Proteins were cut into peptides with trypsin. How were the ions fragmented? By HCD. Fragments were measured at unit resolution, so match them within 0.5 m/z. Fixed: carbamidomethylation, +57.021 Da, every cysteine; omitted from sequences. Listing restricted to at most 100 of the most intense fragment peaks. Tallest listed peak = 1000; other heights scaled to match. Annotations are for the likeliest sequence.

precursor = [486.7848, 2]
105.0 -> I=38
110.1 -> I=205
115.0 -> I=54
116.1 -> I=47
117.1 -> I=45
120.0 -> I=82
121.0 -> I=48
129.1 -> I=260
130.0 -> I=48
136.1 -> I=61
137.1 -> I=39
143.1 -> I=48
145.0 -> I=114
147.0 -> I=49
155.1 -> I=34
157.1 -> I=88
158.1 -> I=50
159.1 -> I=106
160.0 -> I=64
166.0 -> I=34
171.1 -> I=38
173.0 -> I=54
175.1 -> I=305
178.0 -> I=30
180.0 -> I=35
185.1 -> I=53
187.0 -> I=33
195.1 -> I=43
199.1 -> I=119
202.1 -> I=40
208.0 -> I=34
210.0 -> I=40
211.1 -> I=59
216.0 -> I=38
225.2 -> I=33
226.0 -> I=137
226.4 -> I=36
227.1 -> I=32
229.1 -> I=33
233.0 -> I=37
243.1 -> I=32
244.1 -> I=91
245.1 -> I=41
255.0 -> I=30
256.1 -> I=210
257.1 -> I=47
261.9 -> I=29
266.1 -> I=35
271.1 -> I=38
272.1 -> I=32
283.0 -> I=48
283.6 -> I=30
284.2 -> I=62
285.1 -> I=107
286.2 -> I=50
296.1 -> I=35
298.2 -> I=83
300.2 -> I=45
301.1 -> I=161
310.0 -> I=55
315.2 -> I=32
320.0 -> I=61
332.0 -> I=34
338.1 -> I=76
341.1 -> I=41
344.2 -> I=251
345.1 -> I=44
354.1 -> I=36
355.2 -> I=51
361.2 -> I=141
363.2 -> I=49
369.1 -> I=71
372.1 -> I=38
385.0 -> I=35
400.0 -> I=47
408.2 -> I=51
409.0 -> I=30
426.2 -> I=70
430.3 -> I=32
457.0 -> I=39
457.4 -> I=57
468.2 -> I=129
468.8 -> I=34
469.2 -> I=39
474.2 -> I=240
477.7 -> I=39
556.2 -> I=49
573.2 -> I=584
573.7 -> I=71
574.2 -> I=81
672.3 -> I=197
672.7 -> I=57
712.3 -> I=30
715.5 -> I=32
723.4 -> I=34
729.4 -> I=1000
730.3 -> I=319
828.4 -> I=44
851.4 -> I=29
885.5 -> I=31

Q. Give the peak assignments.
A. {"y6": 729.4, "y4": 573.2, "y6 13C": 730.3, "y1": 175.1, "y2-NH3": 344.2, "y3": 474.2, "y5": 672.3, "b4": 301.1, "y2": 361.2, "b3-H2O": 226.0, "b2": 145.0, "imm W": 159.1, "b3": 244.1, "y1-H2O": 157.1, "y7": 828.4, "a3": 216.0, "y8": 885.5}

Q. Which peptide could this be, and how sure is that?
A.
#1 SGVGVVIWR - confident, 99%

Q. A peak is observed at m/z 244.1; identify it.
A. The peak at m/z 244.1 belongs to b3, i.e. the first 3 residues (SGV), charge 1+.